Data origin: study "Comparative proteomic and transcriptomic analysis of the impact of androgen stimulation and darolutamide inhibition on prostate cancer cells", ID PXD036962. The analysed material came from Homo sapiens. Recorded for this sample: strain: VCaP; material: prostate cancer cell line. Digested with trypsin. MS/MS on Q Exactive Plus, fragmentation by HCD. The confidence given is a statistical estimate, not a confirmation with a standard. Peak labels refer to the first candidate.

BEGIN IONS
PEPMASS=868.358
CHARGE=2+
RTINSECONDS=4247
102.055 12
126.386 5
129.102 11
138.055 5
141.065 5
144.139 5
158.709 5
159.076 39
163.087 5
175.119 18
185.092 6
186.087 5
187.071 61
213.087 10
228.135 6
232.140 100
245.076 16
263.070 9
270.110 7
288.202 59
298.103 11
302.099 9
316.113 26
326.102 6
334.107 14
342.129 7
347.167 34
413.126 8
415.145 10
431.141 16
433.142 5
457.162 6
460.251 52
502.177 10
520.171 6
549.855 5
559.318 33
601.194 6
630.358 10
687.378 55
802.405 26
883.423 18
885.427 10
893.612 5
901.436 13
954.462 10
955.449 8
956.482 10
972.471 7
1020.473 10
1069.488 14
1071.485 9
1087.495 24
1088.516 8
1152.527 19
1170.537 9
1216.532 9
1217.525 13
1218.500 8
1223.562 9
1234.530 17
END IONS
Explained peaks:
| m/z | ion |
|---|---|
| 232.140 | y2 |
| 187.071 | b2 |
| 460.251 | y4 |
| 159.076 | a2 |
| 347.167 | y3 |
| 316.113 | b3 |
| 175.119 | y1 |
| 1234.530 | y12 |
| 245.076 | internal-Q[+0.9840]D |
| 431.141 | b4 |
| 1217.525 | y12-18 isotope |
| 102.055 | E immonium |
| 298.103 | b3-18 |
| 502.177 | b5 |
| 1216.532 | y12-18 |
| 413.126 | b4-18 |
ID: DAQ[+0.9840]DAEAAMDGAELDGR 99%
Mods: deamidation on Q3
Molecular formula: C67H106N20O32S
Theoretical neutral mass: 1734.7003 Da
Cleavages seen: 8 of 16
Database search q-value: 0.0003
Protein match: Serine/arginine-rich splicing factor 8 (SRSF8, Q9BRL6)
Location: 67-83
Protein's organism: Homo sapiens
Neutral mass: 1734.701 Da
Order not shown by the fragments: D1-A2, E6-E13